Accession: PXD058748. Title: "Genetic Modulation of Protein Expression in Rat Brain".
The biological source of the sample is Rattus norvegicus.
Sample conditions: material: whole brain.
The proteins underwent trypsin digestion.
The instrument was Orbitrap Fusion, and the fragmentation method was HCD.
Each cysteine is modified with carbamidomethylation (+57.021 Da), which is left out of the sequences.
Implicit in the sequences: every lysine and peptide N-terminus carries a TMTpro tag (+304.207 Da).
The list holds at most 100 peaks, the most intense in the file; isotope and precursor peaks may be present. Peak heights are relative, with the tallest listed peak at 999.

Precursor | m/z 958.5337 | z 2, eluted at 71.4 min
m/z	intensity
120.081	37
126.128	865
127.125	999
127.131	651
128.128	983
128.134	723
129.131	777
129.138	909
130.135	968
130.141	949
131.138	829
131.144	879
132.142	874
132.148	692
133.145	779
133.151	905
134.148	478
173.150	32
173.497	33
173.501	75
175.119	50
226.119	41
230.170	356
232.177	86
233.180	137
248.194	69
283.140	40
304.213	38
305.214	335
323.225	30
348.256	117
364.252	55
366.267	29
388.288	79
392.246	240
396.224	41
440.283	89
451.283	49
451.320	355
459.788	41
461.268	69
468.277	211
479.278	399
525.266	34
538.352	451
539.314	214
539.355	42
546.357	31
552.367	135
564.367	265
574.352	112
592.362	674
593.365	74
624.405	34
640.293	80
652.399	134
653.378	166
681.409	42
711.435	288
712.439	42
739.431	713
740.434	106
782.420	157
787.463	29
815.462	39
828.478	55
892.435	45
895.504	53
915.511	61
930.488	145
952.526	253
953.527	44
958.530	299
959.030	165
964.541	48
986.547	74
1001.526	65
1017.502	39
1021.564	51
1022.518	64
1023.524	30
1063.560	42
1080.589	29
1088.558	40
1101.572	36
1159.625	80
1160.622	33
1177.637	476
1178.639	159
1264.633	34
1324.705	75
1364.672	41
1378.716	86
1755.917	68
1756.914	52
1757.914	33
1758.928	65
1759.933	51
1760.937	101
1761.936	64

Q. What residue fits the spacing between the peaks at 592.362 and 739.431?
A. A gap of 147.069 fits phenylalanine (F), residue mass 147.068.

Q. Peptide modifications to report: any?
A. No modifications to list.

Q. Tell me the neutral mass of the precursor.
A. The value is 1915.053 Da, the product of (m/z − 1.00728) and 2.

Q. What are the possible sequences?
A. {"SSLFPQGLEDSK": 0.99}

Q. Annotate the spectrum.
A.
* 120.081 = imm(F)
* 126.128 = reporter
* 127.125 = reporter
* 127.131 = reporter
* 128.128 = reporter
* 128.134 = reporter
* 129.131 = reporter
* 129.138 = reporter
* 130.135 = reporter
* 130.141 = reporter
* 131.138 = reporter
* 131.144 = reporter
* 132.142 = reporter
* 132.148 = reporter
* 133.145 = reporter
* 133.151 = reporter
* 134.148 = reporter
* 226.119 = int PQ
* 283.140 = int PQG
* 305.214 = tag ion
* 364.252 = a1
* 392.246 = b1
* 396.224 = int PQGL
* 451.283 = a2
* 451.320 = y1
* 461.268 = b2-H2O
* 479.278 = b2
* 525.266 = int PQGLE
* 538.352 = y2
* 539.355 = y2 iso1
* 564.367 = a3
* 574.352 = b3-H2O
* 592.362 = b3
* 593.365 = b3 iso1
* 640.293 = int PQGLED
* 653.378 = y3
* 711.435 = a4
* 712.439 = a4 iso1
* 739.431 = b4
* 740.434 = b4 iso1
* 782.420 = y4
* 895.504 = y5
* 952.526 = y6
* 953.527 = y6 iso1
* 958.530 = precursor++
* 959.030 = precursor++ iso1
* 964.541 = b6
* 1021.564 = b7
* 1063.560 = y7-NH3
* 1080.589 = y7
* 1159.625 = y8-H2O
* 1160.622 = y8-H2O iso1
* 1177.637 = y8
* 1178.639 = y8 iso1
* 1324.705 = y9
* 1378.716 = b10

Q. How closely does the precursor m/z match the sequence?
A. Calculation gives m/z 958.5347, hence an error of -1.0 ppm.